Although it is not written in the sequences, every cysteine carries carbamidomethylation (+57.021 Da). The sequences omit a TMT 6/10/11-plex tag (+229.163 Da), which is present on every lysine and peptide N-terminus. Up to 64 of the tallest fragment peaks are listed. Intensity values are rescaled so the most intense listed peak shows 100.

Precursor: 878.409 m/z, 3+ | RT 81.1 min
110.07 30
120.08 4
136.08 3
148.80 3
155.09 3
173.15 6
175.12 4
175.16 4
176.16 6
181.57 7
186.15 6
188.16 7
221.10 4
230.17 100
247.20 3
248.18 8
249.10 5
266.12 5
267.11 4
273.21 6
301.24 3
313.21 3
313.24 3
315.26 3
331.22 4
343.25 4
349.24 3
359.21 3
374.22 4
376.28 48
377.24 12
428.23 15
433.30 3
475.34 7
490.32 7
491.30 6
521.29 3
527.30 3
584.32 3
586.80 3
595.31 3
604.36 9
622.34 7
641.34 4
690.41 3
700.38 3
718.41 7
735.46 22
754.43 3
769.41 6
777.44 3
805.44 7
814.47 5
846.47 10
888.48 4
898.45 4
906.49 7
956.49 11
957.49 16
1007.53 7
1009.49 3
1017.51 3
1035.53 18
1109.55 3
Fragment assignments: 110.07 (immonium H) | 120.08 (immonium F) | 230.17 (tag ion) | 349.24 (a(1)) | 376.28 (y(1)) | 377.24 (b(1)) | 490.32 (b(2)) | 491.30 (y(2)) | 586.80 (b(8)²⁺) | 604.36 (b(3)) | 622.34 (y(3)) | 690.41 (a(4)) | 718.41 (b(4)) | 769.41 (y(4)) | 777.44 (a(5)) | 805.44 (b(5)) | 888.48 (b(6)-H2O) | 898.45 (y(5)) | 906.49 (b(6)) | 1007.53 (a(7)) | 1009.49 (y(6)-NH3) | 1017.51 (b(7)-H2O) | 1035.53 (b(7)) | 1109.55 (y(7)-CH4SO)
Likeliest peptide: FLNNSTEHQCM(ox)QEFMDK
Est. probability: 0.99
Formula: C106[13C]8H175N27[15N]2O36S3 | Calculated monoisotopic mass: 2632.2126 Da | Intensity explained: 58% | Bonds covered: 13 of 16 | Source protein: Histamine N-methyltransferase (Hnmt, Q91VF2) | Residues: 22-38 | Measured neutral mass: 2632.205 Da

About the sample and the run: Sample organism: Mus musculus. Sample details: strain: C57BL/6J background; material: hippocampus; time: postnatal day 20; extract: total proteome (phospho-enrichment flow-through), high-pH reversed-phase fraction; tmt mix: 5 control and 5 Ndr1/2 double knockout hippocampi; fraction: high-pH fraction 4. Protease: trypsin. The spectra come from Orbitrap Eclipse, and fragmentation was by HCD.